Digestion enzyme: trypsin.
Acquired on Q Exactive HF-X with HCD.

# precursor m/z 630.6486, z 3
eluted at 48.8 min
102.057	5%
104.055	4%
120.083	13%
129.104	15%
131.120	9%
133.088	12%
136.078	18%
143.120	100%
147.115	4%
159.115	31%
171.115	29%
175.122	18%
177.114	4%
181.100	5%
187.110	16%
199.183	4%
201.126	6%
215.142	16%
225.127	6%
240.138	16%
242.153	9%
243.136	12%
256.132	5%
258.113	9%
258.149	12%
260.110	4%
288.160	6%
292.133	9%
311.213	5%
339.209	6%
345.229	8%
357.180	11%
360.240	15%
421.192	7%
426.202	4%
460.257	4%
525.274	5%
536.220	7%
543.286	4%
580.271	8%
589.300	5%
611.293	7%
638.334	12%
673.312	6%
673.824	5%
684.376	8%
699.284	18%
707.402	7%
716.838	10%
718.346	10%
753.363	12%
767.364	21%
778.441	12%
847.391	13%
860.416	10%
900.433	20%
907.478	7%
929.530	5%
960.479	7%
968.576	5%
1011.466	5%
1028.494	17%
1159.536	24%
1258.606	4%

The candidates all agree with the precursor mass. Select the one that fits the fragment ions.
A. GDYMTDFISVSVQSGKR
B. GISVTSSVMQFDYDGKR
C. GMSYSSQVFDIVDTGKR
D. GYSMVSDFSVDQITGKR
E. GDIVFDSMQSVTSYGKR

Option B. Matches among the b and y ions: 2 for A, 14 for B, 2 for C, 2 for D and 3 for E.

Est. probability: 0.99
Labelled peaks:
- Imm-M, 104.055
- Imm-F, 120.083
- Imm-Y, 136.078
- a2, 143.120
- int. SV-CO, 159.115
- b2, 171.115
- y1, 175.122
- int. SV, 187.110
- int. IS, 201.126
- b3-H2O, 240.138
- b3, 258.149
- int. MQ, 260.110
- int. SVT, 288.160
- b4-H2O, 339.209
- y3, 360.240
- y9++, 580.271
- y5, 638.334
- y12++, 716.838
- y6, 753.363
- y13++, 767.364
- y15++, 860.416
- y7, 900.433
- y8-NH3, 1011.466
- y8, 1028.494
- y9, 1159.536
- y10, 1258.606